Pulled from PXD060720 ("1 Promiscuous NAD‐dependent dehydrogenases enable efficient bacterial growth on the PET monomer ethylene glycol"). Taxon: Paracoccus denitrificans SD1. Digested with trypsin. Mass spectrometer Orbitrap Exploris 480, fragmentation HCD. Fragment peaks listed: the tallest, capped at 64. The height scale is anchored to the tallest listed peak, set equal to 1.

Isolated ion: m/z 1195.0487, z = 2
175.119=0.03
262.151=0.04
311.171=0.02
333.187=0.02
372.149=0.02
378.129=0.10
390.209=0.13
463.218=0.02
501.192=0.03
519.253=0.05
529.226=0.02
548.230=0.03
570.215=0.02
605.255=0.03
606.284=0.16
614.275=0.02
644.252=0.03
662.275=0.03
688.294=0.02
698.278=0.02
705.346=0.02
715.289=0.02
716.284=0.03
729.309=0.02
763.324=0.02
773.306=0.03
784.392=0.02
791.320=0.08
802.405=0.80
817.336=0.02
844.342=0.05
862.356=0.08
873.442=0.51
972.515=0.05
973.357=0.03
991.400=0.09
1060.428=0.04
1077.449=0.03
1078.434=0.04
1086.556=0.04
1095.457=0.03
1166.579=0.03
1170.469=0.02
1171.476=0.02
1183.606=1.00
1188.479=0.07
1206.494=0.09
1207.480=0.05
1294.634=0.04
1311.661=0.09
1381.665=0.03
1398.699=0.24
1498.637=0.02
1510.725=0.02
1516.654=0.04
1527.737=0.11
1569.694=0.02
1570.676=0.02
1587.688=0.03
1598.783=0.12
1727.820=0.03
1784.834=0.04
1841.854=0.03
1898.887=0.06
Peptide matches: {"FDDLGGGEAESQPNVAPVSEGASR": 0.99}
PTMs: none; Precursor error: -0.0 ppm; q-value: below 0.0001; Protein match: Vitamin B12-dependent ribonucleotide reductase (Pden_1384, A1B1U1); Protein's organism: Paracoccus denitrificans; Neutral mass: 2388.083 Da
Labelled peaks:
175.119: y1
262.151: y2
311.171: int. PNV
333.187: y3
378.129: b3
390.209: y4
519.253: y5
548.230: b5
605.255: b6
606.284: y6
662.275: b7
705.346: y7
763.324: a8
773.306: b8-H2O
784.392: y8-H2O
791.320: b8
802.405: y8
844.342: b9-H2O
862.356: b9
873.442: y9
972.515: y10
991.400: b10
1060.428: b11-H2O
1078.434: b11
1086.556: y11
1166.579: y12-NH3
1183.606: y12
1188.479: b12-H2O
1206.494: b12
1294.634: y13-NH3
1311.661: y13
1381.665: y14-NH3
1398.699: y14
1498.637: b15-H2O
1510.725: y15-NH3
1516.654: b15
1527.737: y15
1569.694: b16-H2O
1570.676: b16-NH3
1587.688: b16
1598.783: y16
1727.820: y17
1784.834: y18
1841.854: y19
1898.887: y20